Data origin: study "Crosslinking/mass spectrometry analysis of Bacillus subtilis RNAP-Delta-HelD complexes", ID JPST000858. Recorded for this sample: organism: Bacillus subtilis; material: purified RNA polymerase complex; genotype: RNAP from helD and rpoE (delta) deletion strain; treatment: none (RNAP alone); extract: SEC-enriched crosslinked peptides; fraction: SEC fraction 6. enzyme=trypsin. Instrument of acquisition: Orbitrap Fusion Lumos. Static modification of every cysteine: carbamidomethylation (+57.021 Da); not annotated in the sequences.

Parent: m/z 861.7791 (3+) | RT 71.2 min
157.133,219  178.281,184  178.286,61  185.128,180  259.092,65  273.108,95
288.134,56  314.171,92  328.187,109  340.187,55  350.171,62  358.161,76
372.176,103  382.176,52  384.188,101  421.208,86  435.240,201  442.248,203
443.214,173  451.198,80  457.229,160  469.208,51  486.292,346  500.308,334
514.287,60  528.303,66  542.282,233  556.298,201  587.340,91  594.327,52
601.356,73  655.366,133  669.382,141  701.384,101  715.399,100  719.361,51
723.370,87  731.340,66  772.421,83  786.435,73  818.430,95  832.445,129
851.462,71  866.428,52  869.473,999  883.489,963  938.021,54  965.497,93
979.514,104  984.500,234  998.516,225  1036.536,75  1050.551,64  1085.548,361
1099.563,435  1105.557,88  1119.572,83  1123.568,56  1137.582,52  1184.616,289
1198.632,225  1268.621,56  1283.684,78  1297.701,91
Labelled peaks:
486.292	y4
587.340	y5 +T
701.384	y6 +N
772.421	y7 +A
869.473	y8 +P
435.240	y8^2+
984.500	y9 +D
1085.548	y10 +T
1184.616	y11 +V
1283.684	y12 +V
185.128	b2 +AL
314.171	b3 +E
443.214	b4 +E
556.298	b5 +I
669.382	b6 +I
832.445	b7 +Y
979.514	b8 +F
1050.551	b9 +A
1137.582	b10 +S
851.462	y8-H2O
1119.572	b10-H2O
157.133	a2
528.303	a5
259.092	int(EE)
340.187	int(PLE)
350.171	int(SYV)
372.176	int(LEE)
382.176	int(YFA)
384.188	int(PANT)
421.208	int(ASYV)
469.208	int(YFAS)
594.327	int(PANTPL)
Likeliest peptide: ALEEIIYFASYVVTDPANTPLEK
Conf.: almost certain
Precursor error: -0.0 ppm
Matched intensity: 51%
Cleavages seen: 18 of 22
Precursor neutral mass: 2582.315 Da
Residues whose order the peaks leave open: A1-L2, P20-K23